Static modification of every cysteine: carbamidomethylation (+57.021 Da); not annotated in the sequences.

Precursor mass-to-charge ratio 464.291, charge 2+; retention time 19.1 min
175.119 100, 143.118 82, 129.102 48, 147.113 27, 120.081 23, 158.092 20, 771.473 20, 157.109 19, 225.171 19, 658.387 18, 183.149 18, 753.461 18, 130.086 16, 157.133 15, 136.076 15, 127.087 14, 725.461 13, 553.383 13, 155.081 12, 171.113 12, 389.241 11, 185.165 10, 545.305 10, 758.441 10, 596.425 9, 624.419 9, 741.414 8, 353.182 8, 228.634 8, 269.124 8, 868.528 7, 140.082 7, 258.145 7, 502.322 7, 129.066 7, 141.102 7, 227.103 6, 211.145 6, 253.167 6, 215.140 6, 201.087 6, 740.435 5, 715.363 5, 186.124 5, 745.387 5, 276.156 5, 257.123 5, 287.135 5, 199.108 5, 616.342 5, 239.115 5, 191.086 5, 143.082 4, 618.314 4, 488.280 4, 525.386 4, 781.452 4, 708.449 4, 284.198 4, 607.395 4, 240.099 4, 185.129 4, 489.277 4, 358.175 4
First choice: RILGLAER
Confidence in the match: 0.99
Monoisotopic mass: 926.5661 Da
Backbone bonds with an ion: 7 of 7
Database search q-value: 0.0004
Observed mass: 926.567 Da
What each peak is:
175.119 100 <y(1)>, 143.118 82 <unknown>, 129.102 48 <unknown>, 147.113 27 <unknown>, 120.081 23 <unknown>, 158.092 20 <y(1)-NH3>, 771.473 20 <y(7)>, 157.109 19 <y(1)-H2O>, 225.171 19 <unknown>, 658.387 18 <y(6)>, 183.149 18 <unknown>, 753.461 18 <b(7)>, 130.086 16 <unknown>, 157.133 15 <unknown>, 136.076 15 <unknown>, 127.087 14 <unknown>, 725.461 13 <unknown>, 553.383 13 <b(5)>, 155.081 12 <unknown>, 171.113 12 <unknown>, 389.241 11 <unknown>, 185.165 10 <unknown>, 545.305 10 <y(5)>, 758.441 10 <unknown>, 596.425 9 <a(6)>, 624.419 9 <b(6)>, 741.414 8 <unknown>, 353.182 8 <unknown>, 228.634 8 <unknown>, 269.124 8 <unknown>, 868.528 7 <unknown>, 140.082 7 <unknown>, 258.145 7 <unknown>, 502.322 7 <unknown>, 129.066 7 <unknown>, 141.102 7 <unknown>, 227.103 6 <unknown>, 211.145 6 <unknown>, 253.167 6 <b(2)-NH3>, 215.140 6 <unknown>, 201.087 6 <unknown>, 740.435 5 <unknown>, 715.363 5 <unknown>, 186.124 5 <unknown>, 745.387 5 <unknown>, 276.156 5 <unknown>, 257.123 5 <unknown>, 287.135 5 <y(2)-NH3>, 199.108 5 <unknown>, 616.342 5 <unknown>, 239.115 5 <unknown>, 191.086 5 <unknown>, 143.082 4 <unknown>, 618.314 4 <unknown>, 488.280 4 <y(4)>, 525.386 4 <a(5)>, 781.452 4 <unknown>, 708.449 4 <unknown>, 284.198 4 <int. ILG>, 607.395 4 <b(6)-NH3>, 240.099 4 <unknown>, 185.129 4 <unknown>, 489.277 4 <unknown>, 358.175 4 <y(3)-NH3>

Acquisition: The digesting enzyme was trypsin. Instrument = Q Exactive HF; fragmentation = HCD.